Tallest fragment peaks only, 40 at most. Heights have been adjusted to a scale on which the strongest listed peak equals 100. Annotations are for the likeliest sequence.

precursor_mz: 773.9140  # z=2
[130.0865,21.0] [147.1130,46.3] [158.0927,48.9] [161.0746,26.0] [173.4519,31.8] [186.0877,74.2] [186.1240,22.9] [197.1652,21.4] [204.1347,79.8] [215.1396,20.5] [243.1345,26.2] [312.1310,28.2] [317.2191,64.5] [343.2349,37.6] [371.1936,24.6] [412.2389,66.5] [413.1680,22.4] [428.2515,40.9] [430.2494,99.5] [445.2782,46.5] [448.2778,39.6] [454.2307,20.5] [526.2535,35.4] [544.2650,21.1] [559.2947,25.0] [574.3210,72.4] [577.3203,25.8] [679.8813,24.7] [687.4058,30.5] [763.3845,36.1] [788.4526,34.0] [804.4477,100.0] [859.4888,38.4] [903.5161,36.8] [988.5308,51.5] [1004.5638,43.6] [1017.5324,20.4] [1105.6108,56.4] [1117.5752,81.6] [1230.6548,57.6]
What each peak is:
147.11: y1 +K
204.13: y2 +G
317.22: y3 +L
445.28: y4 +Q
574.32: y5 +E
687.41: y6 +I
788.45: y7 +T
859.49: y8 +A
988.53: y9 +E
1117.58: y10 +E
1230.65: y11 +L
679.88: y12++ +K
430.25: b4
559.29: b5 +E
130.09: y1-NH3
186.12: y2-H2O
428.25: y4-NH3
412.24: b4-H2O
161.07: a2
215.14: internal TI
243.13: internal LE
371.19: internal IEQ
Best candidate: GMKLEEATIEQLGK
Posterior probability: 0.99
Mods: none; Elemental formula: C66H115N17O23S; Precursor error: +4.0 ppm; Share of listed intensity explained: 59%; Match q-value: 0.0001; Protein's organism: Fusobacterium nucleatum; Observed mass: 1545.813 Da; Residues whose order the peaks leave open: G1-M2
Probable second peptide in the scan: NASGLTTVGGIETSIK, charge 2, m/z 774.42; its peaks: b2 186.09, y4 448.28, y5 577.32, y8 804.45, y9 903.52, y10 1004.56, y11 1105.61

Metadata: Sample origin: Fusobacterium nucleatum subsp. nucleatum ATCC 23726. Conditions of this sample: strain: ATCC 23726; material: cells; genome: NZ_CP028109.1. Protein digestion was performed with trypsin. MS2 spectra: HCD, acquired on Orbitrap Fusion.